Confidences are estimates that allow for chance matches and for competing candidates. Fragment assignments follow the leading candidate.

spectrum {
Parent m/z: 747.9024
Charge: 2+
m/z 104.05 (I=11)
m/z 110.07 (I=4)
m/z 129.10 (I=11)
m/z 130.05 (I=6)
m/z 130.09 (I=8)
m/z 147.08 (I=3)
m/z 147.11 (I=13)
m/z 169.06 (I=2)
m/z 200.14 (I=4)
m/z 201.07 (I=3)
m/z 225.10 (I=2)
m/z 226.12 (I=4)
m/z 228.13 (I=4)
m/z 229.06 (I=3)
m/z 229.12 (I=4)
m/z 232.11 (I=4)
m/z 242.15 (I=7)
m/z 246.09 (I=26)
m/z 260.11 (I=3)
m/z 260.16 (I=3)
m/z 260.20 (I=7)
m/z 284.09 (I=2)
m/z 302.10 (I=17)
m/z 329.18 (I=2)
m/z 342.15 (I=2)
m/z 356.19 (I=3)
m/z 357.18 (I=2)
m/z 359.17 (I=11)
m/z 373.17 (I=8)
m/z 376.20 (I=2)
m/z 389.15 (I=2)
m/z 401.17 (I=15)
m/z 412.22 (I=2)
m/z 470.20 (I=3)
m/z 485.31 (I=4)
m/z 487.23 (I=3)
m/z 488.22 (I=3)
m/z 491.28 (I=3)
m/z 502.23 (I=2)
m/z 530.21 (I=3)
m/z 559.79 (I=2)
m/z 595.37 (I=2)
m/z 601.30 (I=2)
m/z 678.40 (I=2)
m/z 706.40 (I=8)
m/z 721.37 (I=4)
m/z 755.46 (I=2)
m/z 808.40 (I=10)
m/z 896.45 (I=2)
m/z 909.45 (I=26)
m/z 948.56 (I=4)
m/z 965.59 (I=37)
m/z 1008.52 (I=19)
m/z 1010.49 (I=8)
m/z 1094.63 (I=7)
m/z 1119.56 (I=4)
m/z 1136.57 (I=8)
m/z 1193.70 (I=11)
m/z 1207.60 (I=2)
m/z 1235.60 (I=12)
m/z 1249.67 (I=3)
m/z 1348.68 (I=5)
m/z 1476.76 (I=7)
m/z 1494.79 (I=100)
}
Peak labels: 129.10: y1-18; 130.05: b1; 130.09: y1-17; 147.11: y1; 169.06: b2-18; 260.20: y2; 284.09: b3-18; 302.10: b3; 373.17: a4; 401.17: b4; 485.31: y4; 530.21: b5; 706.40: int. PIRNPQ; 755.46: y6; 896.45: b8; 948.56: y8-17; 965.59: y8; 1010.49: b9; 1094.63: y9; 1193.70: y10; 1207.60: a11; 1235.60: b11; 1348.68: b12; 1494.79: precursor
ID: (+42.01)-SGDVEPIRNPQIK, 99%
Modified residues: acetylation on the N-terminus
Elemental formula: C64H107N19O22
Error: +4.3 ppm
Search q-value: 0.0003

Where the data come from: Sample from Nematostella vectensis. The protein sample was treated with trypsin for digestion. Spectra from Q Exactive. These are deconvoluted peaks, so an ion of higher charge, the precursor included, can appear at its 1+ m/z.